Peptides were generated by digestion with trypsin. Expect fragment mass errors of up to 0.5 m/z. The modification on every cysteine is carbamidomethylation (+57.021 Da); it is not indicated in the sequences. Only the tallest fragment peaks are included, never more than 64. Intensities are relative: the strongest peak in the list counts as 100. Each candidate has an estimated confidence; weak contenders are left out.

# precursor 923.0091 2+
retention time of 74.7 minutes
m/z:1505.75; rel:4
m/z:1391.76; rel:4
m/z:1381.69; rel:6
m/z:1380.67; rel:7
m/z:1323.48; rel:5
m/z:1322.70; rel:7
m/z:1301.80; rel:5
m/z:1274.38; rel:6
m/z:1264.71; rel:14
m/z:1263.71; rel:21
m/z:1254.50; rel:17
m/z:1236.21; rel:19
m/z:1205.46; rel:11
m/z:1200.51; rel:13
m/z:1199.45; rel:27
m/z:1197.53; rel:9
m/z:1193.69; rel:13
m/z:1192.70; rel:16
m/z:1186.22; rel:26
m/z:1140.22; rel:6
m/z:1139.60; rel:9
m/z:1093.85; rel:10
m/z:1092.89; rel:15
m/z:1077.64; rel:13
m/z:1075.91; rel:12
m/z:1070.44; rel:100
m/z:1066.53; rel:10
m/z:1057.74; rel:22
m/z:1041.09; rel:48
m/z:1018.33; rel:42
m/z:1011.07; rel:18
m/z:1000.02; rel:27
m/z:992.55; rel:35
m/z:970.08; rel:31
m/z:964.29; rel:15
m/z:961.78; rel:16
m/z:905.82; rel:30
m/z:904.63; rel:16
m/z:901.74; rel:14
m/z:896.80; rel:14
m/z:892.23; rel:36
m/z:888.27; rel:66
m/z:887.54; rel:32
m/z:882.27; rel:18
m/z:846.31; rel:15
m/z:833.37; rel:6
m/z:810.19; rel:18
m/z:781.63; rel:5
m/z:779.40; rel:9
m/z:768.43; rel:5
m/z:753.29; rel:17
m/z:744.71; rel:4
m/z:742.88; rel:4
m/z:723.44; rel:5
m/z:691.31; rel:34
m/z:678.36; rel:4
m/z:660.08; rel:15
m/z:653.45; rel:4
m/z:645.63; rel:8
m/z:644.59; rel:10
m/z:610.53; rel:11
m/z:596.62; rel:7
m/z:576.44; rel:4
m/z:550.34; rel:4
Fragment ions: 550.34 [y4], 678.36 [y5 +Q], 779.40 [y6 +T], 1077.64 [y9 +NLA], 1192.70 [y10 +D], 1263.71 [y11 +A], 1391.76 [y12 +K], 1505.75 [y13 +N], 810.19 [y14^2+ +L], 653.45 [b6], 768.43 [b7 +D], 1066.53 [b10 +NLA], 833.37 [y7-NH3], 1193.69 [y10 13C], 1264.71 [y11 13C]
Peptide: IILNKADNLATQMLMR (0.90)
Calculated monoisotopic mass: 1844.0012 Da | Matched intensity: 14% | Stretches of unproven order: N8-A10, M13-R16